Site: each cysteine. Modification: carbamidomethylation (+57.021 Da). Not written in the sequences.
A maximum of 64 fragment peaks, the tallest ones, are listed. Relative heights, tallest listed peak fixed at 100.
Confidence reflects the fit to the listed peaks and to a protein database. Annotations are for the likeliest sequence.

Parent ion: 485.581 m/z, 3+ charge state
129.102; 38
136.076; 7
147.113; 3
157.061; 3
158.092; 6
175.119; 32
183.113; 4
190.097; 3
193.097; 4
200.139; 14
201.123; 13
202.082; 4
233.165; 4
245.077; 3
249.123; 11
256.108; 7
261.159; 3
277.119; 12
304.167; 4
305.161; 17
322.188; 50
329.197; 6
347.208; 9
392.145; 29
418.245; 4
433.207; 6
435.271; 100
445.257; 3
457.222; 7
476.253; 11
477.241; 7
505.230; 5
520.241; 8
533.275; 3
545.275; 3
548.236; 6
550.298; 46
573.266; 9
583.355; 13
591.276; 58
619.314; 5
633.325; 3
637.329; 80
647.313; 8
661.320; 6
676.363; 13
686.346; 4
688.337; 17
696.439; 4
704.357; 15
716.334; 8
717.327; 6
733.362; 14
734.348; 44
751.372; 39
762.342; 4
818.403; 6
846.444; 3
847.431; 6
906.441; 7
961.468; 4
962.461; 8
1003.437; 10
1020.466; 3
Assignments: 158.09 -> y1-NH3 | 175.12 -> y1 | 183.11 -> b2-NH3 | 200.14 -> b2 | 202.08 -> internal NS | 233.17 -> internal LF-CO | 245.08 -> internal ED | 249.12 -> internal FE-CO | 261.16 -> internal LF | 277.12 -> internal FE | 305.16 -> y2-NH3 | 322.19 -> y2 | 329.20 -> b3-H2O | 347.21 -> b3 | 392.15 -> internal FED | 418.25 -> y3-NH3 | 435.27 -> y3 | 476.25 -> b4 | 505.23 -> internal FEDL | 520.24 -> internal KFED | 533.28 -> y4-NH3 | 550.30 -> y4 | 573.27 -> b5-H2O | 591.28 -> b5 | 619.31 -> y5-H2O | 637.33 -> y5 | 676.36 -> a6 | 686.35 -> b6-H2O | 704.36 -> b6 | 733.36 -> y6-H2O | 734.35 -> y6-NH3 | 751.37 -> y6 | 818.40 -> b7 | 846.44 -> y7-H2O | 847.43 -> y7-NH3 | 961.47 -> y8-H2O | 962.46 -> y8-NH3 | 1003.44 -> b9-NH3 | 1020.47 -> b9
Proposed peptide: AKFEDLNSDLFR
Conf.: 98%
Modifications: none | Molecular formula: C65H99N17O21 | Calculated monoisotopic mass: 1453.7201 Da | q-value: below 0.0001 | Protein match: Uncharacterized protein (g.27094, A0A1B6F5Q6) | Residues: 299-310 | Neutral mass: 1453.721 Da

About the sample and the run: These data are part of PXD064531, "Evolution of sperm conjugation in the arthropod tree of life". Experimental condition: organism: Cuerna striata; material: spermatostyles (pooled from several males); extract: SDS-PAGE gel slice, in-gel tryptic digest; fraction: gel slice 2. The proteins underwent trypsin digestion. MS used: Orbitrap Fusion Lumos.